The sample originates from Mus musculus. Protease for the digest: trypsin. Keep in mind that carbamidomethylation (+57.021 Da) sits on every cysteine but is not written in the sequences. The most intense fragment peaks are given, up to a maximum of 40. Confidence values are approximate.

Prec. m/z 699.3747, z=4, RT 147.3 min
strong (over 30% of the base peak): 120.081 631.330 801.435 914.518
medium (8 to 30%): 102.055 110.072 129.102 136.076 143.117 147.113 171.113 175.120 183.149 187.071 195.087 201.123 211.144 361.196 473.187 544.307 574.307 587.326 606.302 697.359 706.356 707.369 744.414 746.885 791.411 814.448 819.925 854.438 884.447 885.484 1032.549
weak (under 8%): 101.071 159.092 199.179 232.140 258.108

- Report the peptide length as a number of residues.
  Number of residues: 25.

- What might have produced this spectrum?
  GHWNNKVEFVLSVAGEIIGLGNVWR
ID confidence: secure

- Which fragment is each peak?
  102.055 E immonium, 110.072 H immonium, 120.081 F immonium, 143.117 int VA-CO, 159.092 W immonium, 171.113 int VA, 175.120 y1, 187.071 int GE, 195.087 b2, 201.123 int LS, 258.108 int AGE, 361.196 y2, 574.307 y4, 606.302 b10²⁺, 631.330 y5, 697.359 b12-H2O²⁺, 706.356 b12²⁺, 744.414 y6, 746.885 b13-H2O²⁺, 791.411 b14²⁺, 801.435 y7, 819.925 b15²⁺, 884.447 b16²⁺, 914.518 y8

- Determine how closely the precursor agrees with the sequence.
  The mass error is -0.6 ppm, as the calculated m/z is 699.3751.

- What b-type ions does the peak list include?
  b2, b10, b12, b14, b15 and b16.

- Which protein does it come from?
  Sodium- and chloride-dependent GABA transporter 3 (Slc6a11, P31650), residues 46 to 70.